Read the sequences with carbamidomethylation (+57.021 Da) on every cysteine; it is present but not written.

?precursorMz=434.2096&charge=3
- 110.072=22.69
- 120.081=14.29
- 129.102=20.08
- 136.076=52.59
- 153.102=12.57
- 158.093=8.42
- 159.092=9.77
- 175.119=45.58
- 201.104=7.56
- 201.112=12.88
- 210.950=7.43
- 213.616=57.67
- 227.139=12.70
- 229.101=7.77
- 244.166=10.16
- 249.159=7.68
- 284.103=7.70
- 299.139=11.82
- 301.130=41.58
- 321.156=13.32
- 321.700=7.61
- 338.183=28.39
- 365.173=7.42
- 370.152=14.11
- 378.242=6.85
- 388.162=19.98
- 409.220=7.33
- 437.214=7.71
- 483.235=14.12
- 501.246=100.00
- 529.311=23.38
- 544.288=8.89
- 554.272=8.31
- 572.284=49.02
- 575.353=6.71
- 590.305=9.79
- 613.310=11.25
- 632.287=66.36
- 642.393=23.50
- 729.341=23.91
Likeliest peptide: YHSLAPMYYR [0.99]
Molecular formula: C61H85N15O15S; Theoretical neutral mass: 1299.6070 Da; Error: -0.0 ppm; Explained intensity: 66%; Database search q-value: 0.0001; Stretches of unproven order: Y1-H2, M7-Y8
Annotation: {"110.072": "imm. H", "136.076": "imm. Y", "158.093": "y1-NH3", "175.119": "y1", "201.104": "int(PM-CO)", "229.101": "int(PM)", "301.130": "b2", "321.156": "y2-NH3", "338.183": "y2", "365.173": "y5++", "370.152": "b3-H2O", "388.162": "b3", "409.220": "int(HSLA)", "483.235": "b4-H2O", "501.246": "b4", "544.288": "a5", "554.272": "b5-H2O", "572.284": "b5", "632.287": "y4", "729.341": "y5"}

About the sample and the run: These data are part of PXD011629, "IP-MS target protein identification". The protease used was trypsin. The method of fragmentation was HCD.